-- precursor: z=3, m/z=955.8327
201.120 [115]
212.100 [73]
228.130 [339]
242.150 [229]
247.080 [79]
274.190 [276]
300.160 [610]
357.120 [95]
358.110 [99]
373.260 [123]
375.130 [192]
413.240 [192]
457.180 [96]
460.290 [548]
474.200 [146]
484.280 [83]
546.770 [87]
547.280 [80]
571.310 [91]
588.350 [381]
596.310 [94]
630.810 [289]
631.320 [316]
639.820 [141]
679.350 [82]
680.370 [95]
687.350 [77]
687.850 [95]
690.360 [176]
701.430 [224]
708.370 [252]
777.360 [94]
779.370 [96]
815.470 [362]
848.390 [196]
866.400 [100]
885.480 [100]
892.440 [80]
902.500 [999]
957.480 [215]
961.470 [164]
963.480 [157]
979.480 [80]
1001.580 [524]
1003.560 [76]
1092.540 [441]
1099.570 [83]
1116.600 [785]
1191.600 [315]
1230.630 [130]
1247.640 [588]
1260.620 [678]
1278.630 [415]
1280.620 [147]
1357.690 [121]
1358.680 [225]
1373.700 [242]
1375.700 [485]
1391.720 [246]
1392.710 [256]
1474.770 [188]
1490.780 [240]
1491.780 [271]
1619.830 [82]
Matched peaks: internal-LQ = 242.15, y(2) = 274.19, b(3) = 300.16, y(3) = 373.26, b(4) = 413.24, y(4) = 460.29, internal-VQMD = 474.20, b(5) = 484.28, b(11)^2+ = 546.77, b(6) = 571.31, y(5) = 588.35, b(12)^2+ = 596.31, b(13)-H2O^2+ = 630.81, b(13)^2+ = 639.82, y(12)-H2O^2+ = 679.35, a(7) = 680.37, b(14)-H2O^2+ = 687.35, b(14)-H2O^2+ isotope = 687.85, b(7)-H2O = 690.36, y(6) = 701.43, b(7) = 708.37, y(7) = 815.47, y(8)-NH3 = 885.48, b(9) = 892.44, y(8) = 902.50, b(10) = 963.48, y(9) = 1001.58, b(11) = 1092.54, y(10)-NH3 = 1099.57, y(10) = 1116.60, b(12) = 1191.60, y(11)-NH3 = 1230.63, y(11) = 1247.64, b(13)-H2O = 1260.62, b(13) = 1278.63, y(12)-H2O = 1357.69, y(12)-NH3 = 1358.68, b(14)-H2O = 1373.70, y(12) = 1375.70, b(14) = 1391.72, y(13) = 1474.77, b(15) = 1490.78, b(15) isotope = 1491.78
Top candidate: DALLASHPSAEVSIVQMDVSNLQSVVR [very strong]
Calculated mass: 2864.4702 Da | Taxon: Rattus norvegicus

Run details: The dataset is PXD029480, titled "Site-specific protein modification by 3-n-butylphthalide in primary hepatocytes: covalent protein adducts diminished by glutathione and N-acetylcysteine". organism=Rattus norvegicus. Digest: trypsin. Instrument used: Q Exactive HF-X.